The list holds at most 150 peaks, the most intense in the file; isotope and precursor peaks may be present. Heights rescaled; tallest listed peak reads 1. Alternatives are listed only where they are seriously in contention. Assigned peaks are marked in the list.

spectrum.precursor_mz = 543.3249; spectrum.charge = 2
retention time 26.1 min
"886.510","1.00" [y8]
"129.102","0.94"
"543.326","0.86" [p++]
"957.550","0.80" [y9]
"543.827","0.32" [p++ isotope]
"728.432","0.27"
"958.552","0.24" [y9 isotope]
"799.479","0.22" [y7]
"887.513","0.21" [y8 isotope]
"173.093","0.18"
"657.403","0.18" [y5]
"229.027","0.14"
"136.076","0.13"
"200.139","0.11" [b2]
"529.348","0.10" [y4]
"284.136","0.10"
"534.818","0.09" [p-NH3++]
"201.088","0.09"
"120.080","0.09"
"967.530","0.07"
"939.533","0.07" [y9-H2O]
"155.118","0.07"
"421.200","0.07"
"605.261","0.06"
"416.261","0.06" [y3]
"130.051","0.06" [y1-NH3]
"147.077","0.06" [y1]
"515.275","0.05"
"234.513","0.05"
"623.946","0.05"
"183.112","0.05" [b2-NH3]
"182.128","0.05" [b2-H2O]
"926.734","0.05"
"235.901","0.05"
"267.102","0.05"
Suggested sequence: KASAAQLRIQ
Reliability: 99%
Precursor mass error: -0.0 ppm | Intensity explained: 64% | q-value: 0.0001 | Protein's organism: Homo sapiens | Observed mass: 1084.635 Da

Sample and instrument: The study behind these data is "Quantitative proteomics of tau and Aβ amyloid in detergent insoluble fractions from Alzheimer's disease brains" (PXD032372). The analysed material came from Homo sapiens. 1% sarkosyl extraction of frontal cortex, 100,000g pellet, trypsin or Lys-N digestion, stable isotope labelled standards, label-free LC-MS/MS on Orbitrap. Recorded for this sample: material: frontal cortex; clinical group: Alzheimer's disease. Proteins were cut into peptides with Lys-N. How were the spectra acquired? On Orbitrap Eclipse, using HCD.